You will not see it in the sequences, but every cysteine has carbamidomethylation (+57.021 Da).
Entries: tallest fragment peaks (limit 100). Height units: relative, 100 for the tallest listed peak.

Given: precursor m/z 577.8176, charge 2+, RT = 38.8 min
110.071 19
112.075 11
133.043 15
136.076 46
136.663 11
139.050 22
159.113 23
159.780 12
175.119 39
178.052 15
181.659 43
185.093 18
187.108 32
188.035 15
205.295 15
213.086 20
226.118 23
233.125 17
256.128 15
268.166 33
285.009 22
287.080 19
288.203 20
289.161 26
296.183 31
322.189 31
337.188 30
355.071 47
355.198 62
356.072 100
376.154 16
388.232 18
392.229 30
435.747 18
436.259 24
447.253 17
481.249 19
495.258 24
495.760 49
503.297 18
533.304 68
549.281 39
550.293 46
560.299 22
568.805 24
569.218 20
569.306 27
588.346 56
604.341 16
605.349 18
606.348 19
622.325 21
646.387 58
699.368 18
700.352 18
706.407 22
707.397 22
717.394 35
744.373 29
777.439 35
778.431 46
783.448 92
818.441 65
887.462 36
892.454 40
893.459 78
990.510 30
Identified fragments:
175.12  y1 +R
288.20  y2 +I
533.30  y5 +GST
646.39  y6 +L
783.45  y7 +H
392.23  y7(2+)
622.33  b6
447.25  y8-H2O(2+)
226.12  b3-H2O
569.31  prec-NH3(2+)
110.07  immonium H
Interpretation: GSVQHLGSTIR
Confidence: firm
Other possibilities: none in contention
Molecular formula: C48H83N17O16 | Theoretical neutral mass: 1153.6204 Da | Bonds covered: 5 of 10 | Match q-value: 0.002 | Order not fixed by the main ion series: G1-Q4, G7-T9

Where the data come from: Sampled organism(s): Mycobacterium tuberculosis H37Rv. Protease: trypsin. Instrument of acquisition: Orbitrap Eclipse.